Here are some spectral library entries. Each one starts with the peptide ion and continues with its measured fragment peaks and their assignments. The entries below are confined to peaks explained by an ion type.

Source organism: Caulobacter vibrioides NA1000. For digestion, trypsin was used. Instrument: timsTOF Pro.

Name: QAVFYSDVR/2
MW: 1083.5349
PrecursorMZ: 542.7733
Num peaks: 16
257.162 6 y2-NH3
274.187 32 y2
299.171 13 b3
372.185 4 y3-NH3
389.211 7 y3
428.230 4 b4-H2O
476.243 63 y4
533.771 32 p-H2O++
592.277 4 b5-NH3
639.310 100 y5
768.363 5 y6-H2O
786.372 61 y6
793.350 7 b7-H2O
794.336 5 b7-NH3
811.372 5 b7
885.445 31 y7
Reliability: 0.99

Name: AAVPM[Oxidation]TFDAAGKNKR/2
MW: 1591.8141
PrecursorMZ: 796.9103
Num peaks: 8
673.410 2 y6
744.444 5 y7
859.470 2 y8
1287.675 19 y12-CH4SO
1351.672 67 y12
1418.702 1 b14
1450.745 4 y13
1592.818 100 p
Reliability: 0.99

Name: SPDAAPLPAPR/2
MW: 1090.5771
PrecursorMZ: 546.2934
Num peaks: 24
255.145 2 y2-NH3
272.170 2 y2
284.123 5 int PDA
300.117 11 b3
325.702 2 y6++
343.160 4 a4
343.206 1 y3
353.141 3 b4-H2O
355.161 3 int PDAA
371.154 13 b4
414.199 8 a5
423.237 2 y4-NH3
424.177 8 b5-H2O
440.261 8 y4
442.193 31 b5
493.773 1 y10-H2O++
502.776 9 y10++
537.289 2 p-H2O++
650.396 100 y6
721.436 25 y7
749.392 2 b8
792.461 7 y8
907.497 14 y9
1091.585 24 p
Reliability: 0.99